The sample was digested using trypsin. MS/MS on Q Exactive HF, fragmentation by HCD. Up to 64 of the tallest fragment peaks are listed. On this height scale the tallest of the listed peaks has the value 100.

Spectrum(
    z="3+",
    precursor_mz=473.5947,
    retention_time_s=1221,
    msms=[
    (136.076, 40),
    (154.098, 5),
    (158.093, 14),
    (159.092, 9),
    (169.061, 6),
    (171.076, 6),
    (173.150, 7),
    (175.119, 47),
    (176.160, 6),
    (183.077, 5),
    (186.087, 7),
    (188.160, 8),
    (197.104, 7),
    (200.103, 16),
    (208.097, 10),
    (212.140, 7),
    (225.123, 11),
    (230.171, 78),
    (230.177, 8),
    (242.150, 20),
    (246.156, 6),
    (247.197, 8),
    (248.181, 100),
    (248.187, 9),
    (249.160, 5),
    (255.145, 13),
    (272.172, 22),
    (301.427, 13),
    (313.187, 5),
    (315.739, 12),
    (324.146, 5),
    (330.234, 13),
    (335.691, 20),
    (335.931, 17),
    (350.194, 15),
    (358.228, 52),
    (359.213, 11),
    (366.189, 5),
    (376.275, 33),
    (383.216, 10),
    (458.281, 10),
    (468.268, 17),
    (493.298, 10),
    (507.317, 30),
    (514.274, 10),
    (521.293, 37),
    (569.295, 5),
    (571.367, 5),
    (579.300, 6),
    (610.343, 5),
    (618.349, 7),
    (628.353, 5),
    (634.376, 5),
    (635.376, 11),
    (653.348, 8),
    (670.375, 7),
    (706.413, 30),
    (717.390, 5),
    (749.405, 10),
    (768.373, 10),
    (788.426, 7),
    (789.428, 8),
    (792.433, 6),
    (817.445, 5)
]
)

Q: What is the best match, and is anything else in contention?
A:
#1 [+229.1629]-QYIDGQGRPR: very strong

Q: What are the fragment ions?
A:
136.076,Y immonium
158.093,y1-NH3
175.119,y1
230.171,tag ion
255.145,y2-NH3
272.172,y2
330.234,a1
335.691,y6^2
358.228,b1
468.268,y4-NH3
493.298,a2
521.293,b2
634.376,b3
653.348,y6-NH3
670.375,y6
749.405,b4
768.373,y7-NH3